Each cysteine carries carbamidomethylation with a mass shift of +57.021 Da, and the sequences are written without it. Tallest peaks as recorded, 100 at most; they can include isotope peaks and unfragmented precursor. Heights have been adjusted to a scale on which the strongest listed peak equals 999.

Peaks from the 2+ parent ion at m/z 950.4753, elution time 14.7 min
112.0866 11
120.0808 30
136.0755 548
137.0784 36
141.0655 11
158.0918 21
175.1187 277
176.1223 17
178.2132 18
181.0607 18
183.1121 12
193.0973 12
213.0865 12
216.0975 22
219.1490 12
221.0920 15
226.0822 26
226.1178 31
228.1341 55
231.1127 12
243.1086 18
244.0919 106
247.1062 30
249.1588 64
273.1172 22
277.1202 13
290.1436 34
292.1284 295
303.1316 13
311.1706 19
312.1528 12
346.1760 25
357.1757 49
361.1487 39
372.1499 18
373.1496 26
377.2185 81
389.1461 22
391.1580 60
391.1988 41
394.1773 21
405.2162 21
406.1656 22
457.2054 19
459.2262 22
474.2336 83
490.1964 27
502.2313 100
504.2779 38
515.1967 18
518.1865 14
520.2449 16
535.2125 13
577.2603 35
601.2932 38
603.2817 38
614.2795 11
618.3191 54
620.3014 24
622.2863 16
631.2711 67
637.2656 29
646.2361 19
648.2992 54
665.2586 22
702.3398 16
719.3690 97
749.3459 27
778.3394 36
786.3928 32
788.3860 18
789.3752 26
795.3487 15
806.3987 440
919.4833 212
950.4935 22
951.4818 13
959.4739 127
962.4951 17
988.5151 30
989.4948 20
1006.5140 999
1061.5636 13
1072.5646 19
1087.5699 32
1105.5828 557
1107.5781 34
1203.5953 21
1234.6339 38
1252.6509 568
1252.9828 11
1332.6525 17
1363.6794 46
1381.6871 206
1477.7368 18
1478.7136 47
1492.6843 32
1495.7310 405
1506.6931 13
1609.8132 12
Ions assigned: [(175.1187, "y1"), (290.1436, "y2"), (504.2779, "y4"), (618.3191, "y5"), (719.3690, "y6"), (806.3987, "y7"), (919.4833, "y8"), (1006.5140, "y9"), (1105.5828, "y10"), (1252.6509, "y11"), (1381.6871, "y12"), (1495.7310, "y13"), (292.1284, "b3"), (405.2162, "b4"), (648.2992, "b6"), (158.0918, "y1-NH3"), (273.1172, "y2-NH3"), (601.2932, "y5-NH3"), (702.3398, "y6-NH3"), (788.3860, "y7-H2O"), (789.3752, "y7-NH3"), (989.4948, "y9-NH3"), (1087.5699, "y10-H2O"), (1234.6339, "y11-H2O"), (1363.6794, "y12-H2O"), (1477.7368, "y13-H2O"), (1478.7136, "y13-NH3"), (502.2313, "b5-NH3"), (631.2711, "b6-NH3"), (778.3394, "b7-NH3"), (377.2185, "a4"), (620.3014, "a6"), (193.0973, "int(GY-CO)"), (216.0975, "int(TN)"), (221.0920, "int(GY)"), (226.0822, "int(NE-H2O)"), (228.1341, "int(IN)"), (244.0919, "int(NE)"), (277.1202, "int(EF)"), (303.1316, "int(STN)"), (357.1757, "int(INE)"), (373.1496, "int(NEF-H2O)"), (391.1580, "int(NEF)"), (391.1988, "int(YIN)"), (112.0866, "Imm-R-NH3"), (120.0808, "Imm-F"), (136.0755, "Imm-Y"), (137.0784, "Imm-Y M+1"), (176.1223, "y1 M+1")]
Leading candidate: AGYINEFVSISTNLTDR - 0.99
PTMs: none
Share of listed intensity explained: 83%
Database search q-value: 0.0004
Observed mass: 1898.936 Da
Order not shown by the fragments: A1-Y3, L14-T15

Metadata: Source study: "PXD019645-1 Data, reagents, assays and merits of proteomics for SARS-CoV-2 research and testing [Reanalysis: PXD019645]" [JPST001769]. Cleaved with trypsin. The spectra were recorded on Orbitrap Fusion Lumos.